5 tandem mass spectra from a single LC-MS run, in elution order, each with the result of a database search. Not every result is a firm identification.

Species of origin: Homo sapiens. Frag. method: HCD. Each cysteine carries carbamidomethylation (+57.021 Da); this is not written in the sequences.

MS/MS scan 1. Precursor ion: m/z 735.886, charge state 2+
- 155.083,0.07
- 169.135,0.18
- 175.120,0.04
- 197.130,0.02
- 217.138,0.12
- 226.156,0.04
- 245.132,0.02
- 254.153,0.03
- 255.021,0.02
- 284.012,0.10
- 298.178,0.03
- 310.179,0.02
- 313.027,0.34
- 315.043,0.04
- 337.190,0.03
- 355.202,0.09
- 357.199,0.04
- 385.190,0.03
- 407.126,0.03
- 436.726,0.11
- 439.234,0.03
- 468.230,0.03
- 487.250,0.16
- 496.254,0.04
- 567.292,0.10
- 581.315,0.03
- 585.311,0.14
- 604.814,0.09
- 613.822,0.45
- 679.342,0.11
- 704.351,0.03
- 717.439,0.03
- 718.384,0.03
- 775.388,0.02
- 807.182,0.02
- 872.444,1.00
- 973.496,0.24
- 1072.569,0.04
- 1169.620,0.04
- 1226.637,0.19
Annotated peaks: y1 +R (175.120), y3 +TY (439.234), y4 +G (496.254), y5 +A (567.292), y6 +H (704.351), y7 +A (775.388), y8 +P (872.444), y8++ (436.726), y9 +T (973.496), y9++ (487.250), y10 +V (1072.569), y11 +P (1169.620), y11++ (585.311), y12 +G (1226.637), y12++ (613.822), y13++ +M (679.342), b2 +IM (245.132), y12-H2O++ (604.814), b6-H2O (581.315), a2 (217.138), internal GP (155.083), internal PV-CO (169.135), internal PV (197.130), internal GPV (254.153), internal PVT (298.178), internal GPVT (355.202)
Putative peptide: IMGPVTPAHAGTYR
Probability correct: 70%
Could also be: LMGPVTPAHAGTYR [30%]

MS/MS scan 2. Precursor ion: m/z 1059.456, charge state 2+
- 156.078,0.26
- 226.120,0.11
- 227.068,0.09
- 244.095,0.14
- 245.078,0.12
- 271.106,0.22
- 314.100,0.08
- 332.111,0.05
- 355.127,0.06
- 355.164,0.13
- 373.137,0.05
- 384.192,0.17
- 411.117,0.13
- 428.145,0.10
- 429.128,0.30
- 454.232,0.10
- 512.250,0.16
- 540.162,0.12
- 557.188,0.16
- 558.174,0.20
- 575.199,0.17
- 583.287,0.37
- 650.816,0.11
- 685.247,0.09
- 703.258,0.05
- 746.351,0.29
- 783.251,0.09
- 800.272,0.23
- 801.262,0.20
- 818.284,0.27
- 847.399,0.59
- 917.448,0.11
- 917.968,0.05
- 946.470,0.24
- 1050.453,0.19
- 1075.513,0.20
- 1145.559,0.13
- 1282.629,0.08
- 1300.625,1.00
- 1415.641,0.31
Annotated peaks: y1 +H (156.078), y2 +D (271.106), y3 +L (384.192), y4 +Q (512.250), y5 +A (583.287), y6 +Y (746.351), y7 +T (847.399), y8 +V (946.470), y9 +E (1075.513), y11 +PQ (1300.625), y11++ (650.816), y12 +D (1415.641), b2 +QD (244.095), b5 +SDE (575.199), b6 +Q (703.258), b7 +D (818.284), b2-NH3 (227.068), b3-NH3 (314.100), b4-H2O (428.145), b4-NH3 (429.128), b5-H2O (557.188), b5-NH3 (558.174), b6-H2O (685.247), b7-H2O (800.272), b7-NH3 (801.262), precursor-H2O++ (1050.453), internal PQ (226.120), internal DE (245.078), internal SDE (332.111), internal DEQ-H2O (355.127), internal PQE (355.164), internal DEQ (373.137), internal PQEV (454.232)
Putative peptide: QDSDEQDPQEVTYAQLDH
Probability correct: 99%
Could also be: n/a
Mods: none
From protein: Killer cell immunoglobulin-like receptor 3DL2 (KIR3DL2, P43630)
Organism: Homo sapiens

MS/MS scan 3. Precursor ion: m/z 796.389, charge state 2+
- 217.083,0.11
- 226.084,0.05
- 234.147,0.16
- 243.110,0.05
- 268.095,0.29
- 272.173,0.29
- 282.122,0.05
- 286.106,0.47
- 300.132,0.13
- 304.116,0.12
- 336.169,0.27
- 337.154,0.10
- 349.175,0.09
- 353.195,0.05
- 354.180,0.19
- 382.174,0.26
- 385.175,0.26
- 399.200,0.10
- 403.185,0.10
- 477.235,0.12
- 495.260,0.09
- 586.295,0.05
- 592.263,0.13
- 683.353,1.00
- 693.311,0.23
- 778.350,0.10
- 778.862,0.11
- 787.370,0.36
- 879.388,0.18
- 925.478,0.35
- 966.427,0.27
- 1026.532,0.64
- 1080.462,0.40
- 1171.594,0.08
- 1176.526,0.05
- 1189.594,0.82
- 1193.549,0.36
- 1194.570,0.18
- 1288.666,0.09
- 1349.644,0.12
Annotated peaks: y2 +PR (272.173), y5 +NAE (586.295), y6 +P (683.353), y8 +EL (925.478), y9 +T (1026.532), y10 +Y (1189.594), y11 +V (1288.666), b2 +DT (217.083), b3 +S (304.116), b4 +V (403.185), y10-H2O (1171.594), b3-H2O (286.106), b4-H2O (385.175)
Putative peptide: DTSVYTELPNAEPR
Probability correct: 99%
Could also be: n/a
Mods: none
From protein: Killer cell immunoglobulin-like receptor 3DL2 (KIR3DL2, P43630)
Organism: Homo sapiens

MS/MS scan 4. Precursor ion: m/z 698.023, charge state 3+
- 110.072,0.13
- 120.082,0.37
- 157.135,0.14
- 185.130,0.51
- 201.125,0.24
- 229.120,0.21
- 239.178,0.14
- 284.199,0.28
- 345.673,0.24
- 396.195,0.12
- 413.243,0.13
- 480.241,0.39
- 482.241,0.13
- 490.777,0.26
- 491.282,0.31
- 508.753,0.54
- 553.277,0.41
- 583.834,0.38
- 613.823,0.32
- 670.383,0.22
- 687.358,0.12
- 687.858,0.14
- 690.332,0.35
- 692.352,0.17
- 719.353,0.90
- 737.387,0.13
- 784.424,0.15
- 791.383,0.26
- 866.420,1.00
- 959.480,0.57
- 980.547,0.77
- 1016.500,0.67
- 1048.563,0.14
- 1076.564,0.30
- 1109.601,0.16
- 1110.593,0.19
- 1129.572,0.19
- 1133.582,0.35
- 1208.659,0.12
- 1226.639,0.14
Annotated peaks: y5 (553.277), y6 +H (690.332), y6++ (345.673), y7 +T (791.383), y7++ (396.195), y9 +PA (959.480), y9++ (480.241), y10 +G (1016.500), y10++ (508.753), y11 +L (1129.572), y12 +P (1226.639), y12++ (613.823), y13++ +F (687.358), b6 (719.353), b7 +F (866.420), b8++ +P (482.241), b9 +L (1076.564), b10 +G (1133.582), a9 (1048.563), precursor-NH3+++ (692.352), H immonium (110.072), F immonium (120.082), y13++ isotope (687.858)
Putative peptide: RTFQADFPLGPATHGGTYR
Probability correct: 90%
Could also be: n/a
Mods: none

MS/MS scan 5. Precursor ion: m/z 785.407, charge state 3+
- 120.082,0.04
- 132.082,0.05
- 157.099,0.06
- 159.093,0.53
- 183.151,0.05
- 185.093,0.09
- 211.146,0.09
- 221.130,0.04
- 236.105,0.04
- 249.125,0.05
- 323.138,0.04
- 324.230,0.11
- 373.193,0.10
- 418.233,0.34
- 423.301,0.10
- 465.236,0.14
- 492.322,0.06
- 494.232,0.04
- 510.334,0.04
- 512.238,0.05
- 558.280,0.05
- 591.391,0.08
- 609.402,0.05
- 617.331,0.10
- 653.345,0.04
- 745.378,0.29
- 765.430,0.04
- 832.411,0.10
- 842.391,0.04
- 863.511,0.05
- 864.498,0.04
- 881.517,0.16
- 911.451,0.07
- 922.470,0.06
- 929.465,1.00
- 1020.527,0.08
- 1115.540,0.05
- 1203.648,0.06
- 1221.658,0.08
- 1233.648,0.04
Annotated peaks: y4 (418.233), y7 +PTE (745.378), y7++ (373.193), y8 +S (832.411), y9 +P (929.465), y9++ (465.236), y10 +W (1115.540), y10++ (558.280), b2 +PL (211.146), b3 +L (324.230), b4 +V (423.301), b5 +S (510.334), b6 +V (609.402), b9 +TGN (881.517), y9-H2O (911.451), b5-H2O (492.322), b6-H2O (591.391), b9-H2O (863.511), b13-H2O (1221.658), a2 (183.151), internal PS-CO (157.099), internal PS (185.093), internal PSPTE (512.238), W immonium (159.093)
Putative peptide: PLLVSVTGNPSSSWPSPTEPSSK
Probability correct: 99%
Could also be: n/a
Mods: none